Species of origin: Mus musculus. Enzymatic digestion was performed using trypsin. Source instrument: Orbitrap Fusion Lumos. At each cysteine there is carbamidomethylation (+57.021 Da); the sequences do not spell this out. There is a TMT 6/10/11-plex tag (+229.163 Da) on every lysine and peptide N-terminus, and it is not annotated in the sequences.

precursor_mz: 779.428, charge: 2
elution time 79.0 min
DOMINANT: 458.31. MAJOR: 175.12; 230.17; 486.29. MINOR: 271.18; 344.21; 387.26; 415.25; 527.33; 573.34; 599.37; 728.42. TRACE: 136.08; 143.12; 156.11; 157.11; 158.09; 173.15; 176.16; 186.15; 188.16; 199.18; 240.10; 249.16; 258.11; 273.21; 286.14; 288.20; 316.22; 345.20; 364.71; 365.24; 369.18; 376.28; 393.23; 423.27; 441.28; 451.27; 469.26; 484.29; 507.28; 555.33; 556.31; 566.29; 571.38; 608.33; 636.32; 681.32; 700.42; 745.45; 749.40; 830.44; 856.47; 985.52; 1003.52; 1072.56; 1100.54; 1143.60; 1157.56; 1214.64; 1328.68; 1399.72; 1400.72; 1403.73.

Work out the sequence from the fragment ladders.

The 2+ precursor at m/z 779.428 corresponds to a neutral mass of 1556.841 Da.

y series, read from the C-terminus, starting from water plus a proton (19.018):
y1 175.12: +156.10 = R
y2 288.20: +113.08 = L/I
y4 458.31: +170.11 = a gap that could be A + V, or G + L/I
y5 573.34: +115.03 = maybe D
y7 830.44: +257.10 = a gap that could be A + W, or C(+57.02) + P, or E + Q
y9 1072.56: +242.12 = a gap that could be E + L/I, or N + Q
y10 1143.60: +71.04 = A
y11 1214.64: +71.04 = A
MH+ - last y ion: 343.21 = N with the terminal +229.16

b fragments, read from the N-terminus, starting with one proton (1.007):
b1 344.21: +343.20 = N with the terminal +229.16
b2 415.25: +71.04 = A
b3 486.29: +71.04 = A
b4 599.37: +113.08 = L/I
b5 728.42: +129.05 = E
b6 856.47: +128.05 = Q
b7 985.52: +129.05 = E
b8 1100.54: +115.02 = maybe D
b9 1157.56: +57.02 = G
Whole peptide (MH+, less water) minus the last b ion: 382.28 = residues left unassigned

b 1157.56 plus y 288.20 differs from the neutral mass plus two protons by 113.10 = L/I

Combined: NAALEQE(115.02 Da)GLLR. These steps give only the mass of each gap. Mass does not tell L from I, so L stands for either.

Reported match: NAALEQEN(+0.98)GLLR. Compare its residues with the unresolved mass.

Gap 115.02 -> N(+0.98) (115.027)
Total: 1556.836 Da calculated, 1556.841 Da from the precursor.

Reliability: near certain
Peak annotations:
157.11	y1-H2O
158.09	y1-NH3
175.12	y1
230.17	whole tag
240.10	int EQ-H2O
258.11	int EQ
271.18	y2-NH3
286.14	int N(+0.98)GL
288.20	y2
316.22	a1
344.21	b1
387.26	a2
415.25	b2
441.28	y4-NH3
458.31	y4
469.26	b3-NH3
486.29	b3
556.31	y5-NH3
571.38	a4
573.34	y5
599.37	b4
700.42	a5
728.42	b5
830.44	y7
856.47	b6
985.52	b7
1072.56	y9
1100.54	b8
1143.60	y10
1157.56	b9
1214.64	y11